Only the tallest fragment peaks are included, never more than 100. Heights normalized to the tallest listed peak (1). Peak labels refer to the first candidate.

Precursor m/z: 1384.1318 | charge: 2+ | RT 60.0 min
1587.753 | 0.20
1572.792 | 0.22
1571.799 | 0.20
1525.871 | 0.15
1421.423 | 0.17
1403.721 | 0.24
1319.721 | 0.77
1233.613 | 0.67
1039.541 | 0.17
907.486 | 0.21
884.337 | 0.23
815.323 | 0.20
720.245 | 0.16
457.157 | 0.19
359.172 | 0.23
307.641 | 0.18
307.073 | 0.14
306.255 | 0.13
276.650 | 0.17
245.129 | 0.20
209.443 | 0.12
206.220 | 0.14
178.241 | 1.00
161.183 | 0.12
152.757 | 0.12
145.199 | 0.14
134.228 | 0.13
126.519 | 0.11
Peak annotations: 245.129 = b2, 359.172 = b3, 457.157 = int. PDED, 815.323 = b7, 884.337 = b8-18, 907.486 = y9, 1233.613 = y12, 1403.721 = y14, 1571.799 = y16, 1572.792 = y16 iso1
Call: (+26.02)-FANPDEDSFM(+15.99)PAGLPNDFGGEIIGSK (40%); something else (60%)
Measured neutral mass: 2766.249 Da

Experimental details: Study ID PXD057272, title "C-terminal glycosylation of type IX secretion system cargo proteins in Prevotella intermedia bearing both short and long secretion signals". Species of origin: Prevotella intermedia ATCC 25611 = DSM 20706. Sample details: strain: ATCC 25611; medium: brain-heart infusion and tryptic soy broth with hemin, vitamin K and cysteine; time: 24 h growth. Protein digestion was performed with trypsin. Analysis was carried out on Orbitrap Fusion Lumos.